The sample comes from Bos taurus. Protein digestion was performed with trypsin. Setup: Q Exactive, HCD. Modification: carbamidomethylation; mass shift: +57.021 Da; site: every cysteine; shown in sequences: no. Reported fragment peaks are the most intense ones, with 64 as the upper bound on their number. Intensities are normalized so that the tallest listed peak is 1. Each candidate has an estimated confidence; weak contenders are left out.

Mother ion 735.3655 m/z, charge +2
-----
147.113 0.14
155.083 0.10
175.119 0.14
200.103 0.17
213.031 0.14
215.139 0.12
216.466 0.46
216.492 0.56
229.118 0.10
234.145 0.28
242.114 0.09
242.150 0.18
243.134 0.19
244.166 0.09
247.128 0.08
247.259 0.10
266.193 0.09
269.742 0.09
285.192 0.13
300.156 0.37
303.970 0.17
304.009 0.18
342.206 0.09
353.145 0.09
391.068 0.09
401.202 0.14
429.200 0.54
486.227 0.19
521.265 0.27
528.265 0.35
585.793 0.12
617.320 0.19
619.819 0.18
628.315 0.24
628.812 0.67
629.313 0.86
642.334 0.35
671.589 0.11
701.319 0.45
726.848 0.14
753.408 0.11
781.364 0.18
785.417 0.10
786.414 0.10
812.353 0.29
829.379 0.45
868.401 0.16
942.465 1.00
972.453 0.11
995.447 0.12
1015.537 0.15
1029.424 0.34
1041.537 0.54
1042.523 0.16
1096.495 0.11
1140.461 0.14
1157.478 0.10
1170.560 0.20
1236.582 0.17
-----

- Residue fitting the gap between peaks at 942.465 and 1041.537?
  The interval measures 99.072 and matches valine (V), residue mass 99.068.

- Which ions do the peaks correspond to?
  147.113,y1 +K
234.145,y2 +S
486.227,y4 +HD
701.319,y6 +SQ
829.379,y7 +Q
942.465,y8 +L
1041.537,y9 +V
521.265,y9^2+
1170.560,y10 +E
585.793,y10^2+
642.334,y11^2+ +L
300.156,b3 +ADL
429.200,b4 +E
528.265,b5 +V
1236.582,b11
812.353,y7-NH3
401.202,a4
726.848,prec-NH3^2+
215.139,int LE-CO
229.118,int DL
242.150,int LQ
243.134,int LE

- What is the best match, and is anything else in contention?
  - ADLEVLQSQHDSK (99%)

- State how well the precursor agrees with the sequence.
  By calculation the m/z is 735.3652, which means an error of +0.4 ppm.

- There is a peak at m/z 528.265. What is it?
  The peak at m/z 528.265 is the ion b5, which here means the first 5 residues (ADLEV), charge 1+.

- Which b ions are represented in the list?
  b3, b4, b5 and b11.

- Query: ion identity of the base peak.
  Identity of m/z 942.465: y8 - the last 8 residues (LQSQHDSK), charge 1+.